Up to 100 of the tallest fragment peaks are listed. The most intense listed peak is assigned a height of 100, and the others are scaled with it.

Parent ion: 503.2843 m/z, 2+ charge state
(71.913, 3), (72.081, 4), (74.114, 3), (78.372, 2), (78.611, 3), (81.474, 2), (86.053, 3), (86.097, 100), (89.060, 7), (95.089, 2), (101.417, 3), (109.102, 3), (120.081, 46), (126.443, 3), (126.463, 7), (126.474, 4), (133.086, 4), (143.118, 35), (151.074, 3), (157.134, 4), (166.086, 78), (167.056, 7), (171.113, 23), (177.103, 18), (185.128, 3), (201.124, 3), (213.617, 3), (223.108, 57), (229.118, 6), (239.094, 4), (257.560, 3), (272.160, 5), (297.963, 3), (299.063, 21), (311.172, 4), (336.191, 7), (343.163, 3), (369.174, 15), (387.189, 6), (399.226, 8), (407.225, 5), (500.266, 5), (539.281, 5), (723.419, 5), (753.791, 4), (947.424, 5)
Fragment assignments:
166.086 → y(1) +F
223.108 → y(2) +G
336.191 → y(3) +L
407.225 → y(4) +A
171.113 → b(2) +GI
399.226 → b(4) +ID
143.118 → a(2)
157.134 → int(AL-28)
185.128 → int(AL)
201.124 → int(LS)
229.118 → int(ID)
272.160 → int(LSA)
387.189 → int(DLSA)
86.097 → immonium L/I
120.081 → immonium F
Leading candidate: GIIDLSALGF
Match probability: 0.99
Precursor mass error: -0.2 ppm
Explained intensity: 70%
From protein: FAD-binding PCMH-type domain-containing protein (SMACR_09130, A0A8S8ZHL6)
Location: 638-647
Organism: Sordaria macrospora
Residues whose order the peaks leave open: G1-I2, I3-D4, L5-S6

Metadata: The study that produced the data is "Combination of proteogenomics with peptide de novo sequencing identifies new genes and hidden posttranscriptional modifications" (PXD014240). The sample was taken from Sordaria macrospora. Sample details: strain: R19027 (wild type); genotype: wild type; genome: PRJNA391581; material: mycelium; time: 7 days; medium: BMM liquid medium; method: trypsin digestion, pH 8. Enzyme: trypsin.